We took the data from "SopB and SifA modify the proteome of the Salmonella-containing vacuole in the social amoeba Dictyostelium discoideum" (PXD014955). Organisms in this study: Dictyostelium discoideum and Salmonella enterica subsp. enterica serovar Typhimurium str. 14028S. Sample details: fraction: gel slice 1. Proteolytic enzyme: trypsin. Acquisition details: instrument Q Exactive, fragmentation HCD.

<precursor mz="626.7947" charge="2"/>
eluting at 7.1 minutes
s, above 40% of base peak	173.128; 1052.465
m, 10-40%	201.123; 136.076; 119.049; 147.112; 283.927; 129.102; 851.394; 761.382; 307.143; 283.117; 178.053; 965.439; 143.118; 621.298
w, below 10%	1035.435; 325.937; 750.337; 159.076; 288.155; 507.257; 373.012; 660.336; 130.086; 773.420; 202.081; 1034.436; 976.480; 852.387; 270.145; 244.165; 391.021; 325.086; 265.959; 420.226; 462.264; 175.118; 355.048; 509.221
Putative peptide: SLSNTENSLC[Carbamidomethyl]K, probability 99%
Modifications: carbamidomethylation on C10
Elemental formula: C49H85N15O21S
Calculated monoisotopic mass: 1251.5765 Da
Bonds covered: 9 of 10
Taxon: Dictyostelium discoideum
Precursor neutral mass: 1251.575 Da
Ion assignments: 129.102 y1-H2O; 130.086 y1-NH3; 147.112 y1; 173.128 a2; 201.123 b2; 202.081 int(SN); 270.145 b3-H2O; 288.155 b3; 307.143 y2; 420.226 y3; 507.257 y4; 621.298 y5; 750.337 y6; 851.394 y7; 965.439 y8; 1035.435 y9-NH3; 1052.465 y9